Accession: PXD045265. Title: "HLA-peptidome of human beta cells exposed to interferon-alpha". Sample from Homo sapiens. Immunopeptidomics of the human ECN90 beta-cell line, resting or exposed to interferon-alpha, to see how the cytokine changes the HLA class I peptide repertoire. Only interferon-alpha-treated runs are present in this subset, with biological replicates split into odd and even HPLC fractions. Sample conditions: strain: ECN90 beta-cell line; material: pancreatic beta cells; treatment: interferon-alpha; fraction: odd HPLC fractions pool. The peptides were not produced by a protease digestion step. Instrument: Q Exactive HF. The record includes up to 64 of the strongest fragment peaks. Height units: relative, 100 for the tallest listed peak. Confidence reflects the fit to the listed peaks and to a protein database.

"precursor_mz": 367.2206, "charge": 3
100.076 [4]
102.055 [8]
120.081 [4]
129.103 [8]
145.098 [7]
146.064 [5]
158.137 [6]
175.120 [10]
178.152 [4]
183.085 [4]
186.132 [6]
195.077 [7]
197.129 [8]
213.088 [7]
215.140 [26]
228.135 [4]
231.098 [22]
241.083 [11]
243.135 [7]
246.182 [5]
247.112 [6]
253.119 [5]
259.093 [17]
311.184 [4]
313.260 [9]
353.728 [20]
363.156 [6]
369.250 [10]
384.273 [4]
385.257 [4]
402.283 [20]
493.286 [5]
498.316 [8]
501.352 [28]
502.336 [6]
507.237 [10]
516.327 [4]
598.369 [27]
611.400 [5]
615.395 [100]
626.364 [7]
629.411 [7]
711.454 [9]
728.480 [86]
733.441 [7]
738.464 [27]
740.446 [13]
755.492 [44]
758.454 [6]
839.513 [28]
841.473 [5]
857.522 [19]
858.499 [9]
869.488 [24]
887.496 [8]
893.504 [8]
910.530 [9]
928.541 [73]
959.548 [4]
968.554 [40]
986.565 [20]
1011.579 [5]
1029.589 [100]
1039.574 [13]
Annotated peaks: 246.182 [y2], 402.283 [y3], 501.352 [y4], 615.395 [y5], 728.480 [y6], 857.522 [y7], 986.565 [y8], 243.135 [b2], 100.076 [y1-H2O], 384.273 [y3-H2O], 385.257 [y3-NH3], 598.369 [y5-NH3], 711.454 [y6-NH3], 839.513 [y7-H2O], 968.554 [y8-H2O], 215.140 [a2], 228.135 [LN internal], 231.098 [EE-CO internal], 241.083 [EE-H2O internal], 259.093 [EE internal], 498.316 [NVRK internal], 102.055 [immonium E]
ID: IEELNVRKV (high)
Modified residues: none; Error: +0.2 ppm; Cleavages seen: 7 of 8; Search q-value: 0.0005; Species: Homo sapiens; Stretches of unproven order: K8-V9